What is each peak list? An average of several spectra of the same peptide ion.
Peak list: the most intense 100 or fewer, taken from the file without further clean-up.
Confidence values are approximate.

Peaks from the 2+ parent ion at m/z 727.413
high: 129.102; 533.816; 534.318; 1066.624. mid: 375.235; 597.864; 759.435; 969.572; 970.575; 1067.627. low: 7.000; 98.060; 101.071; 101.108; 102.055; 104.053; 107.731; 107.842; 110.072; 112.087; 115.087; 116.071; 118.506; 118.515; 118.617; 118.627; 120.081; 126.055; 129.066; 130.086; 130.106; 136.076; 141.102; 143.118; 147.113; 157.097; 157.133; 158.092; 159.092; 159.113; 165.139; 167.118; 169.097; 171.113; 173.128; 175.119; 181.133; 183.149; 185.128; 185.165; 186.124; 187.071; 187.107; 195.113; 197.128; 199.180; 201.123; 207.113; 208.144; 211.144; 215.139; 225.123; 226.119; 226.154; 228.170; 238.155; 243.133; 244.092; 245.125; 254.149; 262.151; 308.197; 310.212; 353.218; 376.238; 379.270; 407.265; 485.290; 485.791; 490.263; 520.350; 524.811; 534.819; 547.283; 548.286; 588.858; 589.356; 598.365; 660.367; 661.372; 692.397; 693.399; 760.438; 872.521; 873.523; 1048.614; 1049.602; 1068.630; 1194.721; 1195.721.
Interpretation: C[Carbamidomethyl]VKPPIVIGDISR, very strong
Elemental formula: C64H112N18O18S; Bond coverage: 11 of 12; Protein: 5-methyltetrahydropteroyltriglutamate--homocysteine methyltransferase (metE, P25665); Protein positions: 516-528
Ion assignments: 533.816: y10(2+); 1066.624: y10; 534.318: y10(2+) isotope; 1067.627: y10 isotope; 969.572: y9; 597.864: y11(2+); 970.575: y9 isotope; 759.435: y7; 375.235: y3; 485.290: y9(2+); 660.367: y6; 598.365: y11(2+) isotope; 547.283: y5; 175.119: y1; 1194.721: y11; 872.521: y8; 485.791: y9(2+) isotope; 407.265: int(PPIV); 211.144: int(PI); 183.149: int(PI-CO); 1068.630: y10 2nd isotope; 308.197: int(PPI); 661.372: y6 isotope; 228.170: int(VK); 760.438: y7 isotope; 143.118: int(IG-CO); 534.819: y10(2+) 2nd isotope; 1195.721: y11 isotope; 1049.602: y10-NH3; 226.154: int(KP); 201.123: int(IS); 171.113: int(IG); 520.350: int(PPIVI); 310.212: int(PIV); 1048.614: y10-H2O; 589.356: y11-NH3(2+); 588.858: y11-H2O(2+); 195.113: int(PP); 873.523: y8 isotope; 173.128: int(IS-CO); 376.238: y3 isotope; 262.151: y2; 548.286: y5 isotope; 524.811: y10-H2O(2+); 490.263: y4; 245.125: y2-NH3; 158.092: y1-NH3; 167.118: int(PP-CO); 101.108: Imm-K; 112.087: Imm-R-NH3

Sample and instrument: Taxon: Escherichia coli. Fragmentation used: HCD.